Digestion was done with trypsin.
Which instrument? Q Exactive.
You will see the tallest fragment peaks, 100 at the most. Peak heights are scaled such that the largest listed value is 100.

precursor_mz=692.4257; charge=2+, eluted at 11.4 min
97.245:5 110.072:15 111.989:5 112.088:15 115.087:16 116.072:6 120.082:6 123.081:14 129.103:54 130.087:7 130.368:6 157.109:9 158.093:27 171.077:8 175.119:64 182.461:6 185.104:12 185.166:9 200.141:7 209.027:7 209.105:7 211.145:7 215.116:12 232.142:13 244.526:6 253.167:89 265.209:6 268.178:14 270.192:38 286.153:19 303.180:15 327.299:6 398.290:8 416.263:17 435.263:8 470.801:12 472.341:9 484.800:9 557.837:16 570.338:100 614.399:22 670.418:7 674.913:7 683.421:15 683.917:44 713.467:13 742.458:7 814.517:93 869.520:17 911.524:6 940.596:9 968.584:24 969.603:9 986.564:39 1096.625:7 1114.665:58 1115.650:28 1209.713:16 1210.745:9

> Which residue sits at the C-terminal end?
The residue is arginine (R).

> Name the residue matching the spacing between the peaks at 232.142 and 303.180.
The residue matching the gap of 71.038 is alanine (A), residue mass 71.037.

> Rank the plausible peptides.
IRKGDTVVVIAGR (confident, 99%)

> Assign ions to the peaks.
* 570.338 = b(5)
* 814.517 = y(8)
* 253.167 = b(2)-NH3
* 175.119 = y(1)
* 1114.665 = y(11)
* 683.917 = precursor-NH3^2
* 986.564 = y(10)
* 270.192 = b(2)
* 158.093 = y(1)-NH3
* 968.584 = b(9)
* 614.399 = y(6)
* 286.153 = y(3)-NH3
* 869.520 = b(8)
* 416.263 = y(4)
* 557.837 = y(11)^2
* 1209.713 = b(12)
* 303.180 = y(3)
* 683.421 = precursor-H2O^2
* 112.088 = immonium R-NH3
* 713.467 = y(7)
* 232.142 = y(2)
* 215.116 = y(2)-NH3
* 940.596 = a(9)
* 157.109 = y(1)-H2O
* 484.800 = b(9)^2
* 398.290 = b(3)
* 435.263 = b(8)^2
* 911.524 = y(9)-H2O

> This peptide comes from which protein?
Large ribosomal subunit protein uL24 (rplX, A0A0K2G9M7), residues 13 to 25.